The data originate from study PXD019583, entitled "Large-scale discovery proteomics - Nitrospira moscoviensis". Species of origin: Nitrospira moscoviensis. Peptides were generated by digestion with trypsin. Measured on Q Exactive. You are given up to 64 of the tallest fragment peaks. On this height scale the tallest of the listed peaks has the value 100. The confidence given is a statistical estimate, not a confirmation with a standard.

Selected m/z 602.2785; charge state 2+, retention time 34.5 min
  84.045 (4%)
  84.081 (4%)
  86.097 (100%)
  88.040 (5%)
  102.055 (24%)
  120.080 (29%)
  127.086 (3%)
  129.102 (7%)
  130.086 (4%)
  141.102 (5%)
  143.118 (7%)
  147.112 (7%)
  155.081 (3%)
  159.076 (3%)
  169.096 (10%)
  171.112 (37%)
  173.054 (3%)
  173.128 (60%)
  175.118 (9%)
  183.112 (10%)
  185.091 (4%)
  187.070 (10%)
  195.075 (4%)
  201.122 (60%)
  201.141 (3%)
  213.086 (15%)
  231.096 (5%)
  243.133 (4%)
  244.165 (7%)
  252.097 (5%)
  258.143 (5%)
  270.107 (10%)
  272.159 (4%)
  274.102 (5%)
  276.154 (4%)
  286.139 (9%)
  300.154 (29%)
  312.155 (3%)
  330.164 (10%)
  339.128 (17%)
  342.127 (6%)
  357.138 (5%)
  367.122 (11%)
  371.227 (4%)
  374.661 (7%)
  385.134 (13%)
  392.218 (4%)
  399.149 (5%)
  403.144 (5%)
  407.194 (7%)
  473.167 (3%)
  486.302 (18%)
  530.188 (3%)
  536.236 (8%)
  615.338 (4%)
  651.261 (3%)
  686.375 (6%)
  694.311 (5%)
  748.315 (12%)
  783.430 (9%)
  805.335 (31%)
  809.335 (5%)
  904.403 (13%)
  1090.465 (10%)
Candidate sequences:
1. IGEVGPDEMEK [99%]
Chemical formula: C50H82N12O20S | Calculated monoisotopic mass: 1202.5489 Da | Intensity explained: 49% | Bonds covered: 10 of 10 | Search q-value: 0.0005 | Order not fixed by the main ion series: none
Explained peaks:
  84.045 (4%) <imm(E-18)>
  84.081 (4%) <imm(K-17)>
  86.097 (100%) <imm(L/I)>
  88.040 (5%) <imm(D)>
  102.055 (24%) <imm(E)>
  120.080 (29%) <unassigned>
  127.086 (3%) <unassigned>
  129.102 (7%) <y1-18>
  130.086 (4%) <y1-17>
  141.102 (5%) <unassigned>
  143.118 (7%) <a2>
  147.112 (7%) <y1>
  155.081 (3%) <unassigned>
  159.076 (3%) <unassigned>
  169.096 (10%) <unassigned>
  171.112 (37%) <b2>
  173.054 (3%) <unassigned>
  173.128 (60%) <unassigned>
  175.118 (9%) <unassigned>
  183.112 (10%) <unassigned>
  185.091 (4%) <unassigned>
  187.070 (10%) <unassigned>
  195.075 (4%) <unassigned>
  201.122 (60%) <unassigned>
  201.141 (3%) <unassigned>
  213.086 (15%) <unassigned>
  231.096 (5%) <unassigned>
  243.133 (4%) <unassigned>
  244.165 (7%) <unassigned>
  252.097 (5%) <unassigned>
  258.143 (5%) <y2-18>
  270.107 (10%) <internal GPD>
  272.159 (4%) <a3>
  274.102 (5%) <unassigned>
  276.154 (4%) <y2>
  286.139 (9%) <internal GEV>
  300.154 (29%) <b3>
  312.155 (3%) <unassigned>
  330.164 (10%) <unassigned>
  339.128 (17%) <unassigned>
  342.127 (6%) <internal PDE>
  357.138 (5%) <unassigned>
  367.122 (11%) <unassigned>
  371.227 (4%) <unassigned>
  374.661 (7%) <y6^2+>
  385.134 (13%) <unassigned>
  392.218 (4%) <unassigned>
  399.149 (5%) <internal GPDE>
  403.144 (5%) <unassigned>
  407.194 (7%) <y3>
  473.167 (3%) <internal PDEM>
  486.302 (18%) <unassigned>
  530.188 (3%) <unassigned>
  536.236 (8%) <y4>
  615.338 (4%) <unassigned>
  651.261 (3%) <y5>
  686.375 (6%) <unassigned>
  694.311 (5%) <unassigned>
  748.315 (12%) <y6>
  783.430 (9%) <unassigned>
  805.335 (31%) <y7>
  809.335 (5%) <unassigned>
  904.403 (13%) <y8>
  1090.465 (10%) <y10>